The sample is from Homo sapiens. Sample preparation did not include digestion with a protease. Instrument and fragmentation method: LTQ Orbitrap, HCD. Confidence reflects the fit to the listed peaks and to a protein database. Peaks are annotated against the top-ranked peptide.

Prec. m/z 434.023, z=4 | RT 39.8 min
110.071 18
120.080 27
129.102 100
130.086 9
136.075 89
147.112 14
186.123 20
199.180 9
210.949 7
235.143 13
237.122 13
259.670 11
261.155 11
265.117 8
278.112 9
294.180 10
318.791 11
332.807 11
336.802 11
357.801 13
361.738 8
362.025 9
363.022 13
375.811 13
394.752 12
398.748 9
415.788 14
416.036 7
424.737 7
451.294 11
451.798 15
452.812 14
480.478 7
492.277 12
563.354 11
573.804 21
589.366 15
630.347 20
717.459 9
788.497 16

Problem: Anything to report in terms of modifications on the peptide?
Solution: No, nothing to report.

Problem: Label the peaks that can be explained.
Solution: y1 +K = 147.112, y2 +N = 261.155, y5 +SLK = 589.366, y6 +K = 717.459, y7 +A = 788.497, y7 2+ = 394.752, y8 2+ +I = 451.294, b4 = 492.277, y1-H2O = 129.102, y1-NH3 = 130.086, y10-NH3 2+ = 563.354, imm. Y = 136.075

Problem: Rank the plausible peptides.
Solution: VKTYVQIIAKSLKNK (near certain)

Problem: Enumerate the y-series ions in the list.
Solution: y1, y2, y5, y6, y7 and y8.

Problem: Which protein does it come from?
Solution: Phospholipid-transporting ATPase ABCA1 (ABCA1, O95477), residues 1510 to 1524.

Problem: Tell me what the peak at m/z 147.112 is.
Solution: The ion y1 accounts for m/z 147.112: the last residue (K), charge 1+.

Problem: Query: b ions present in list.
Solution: b4.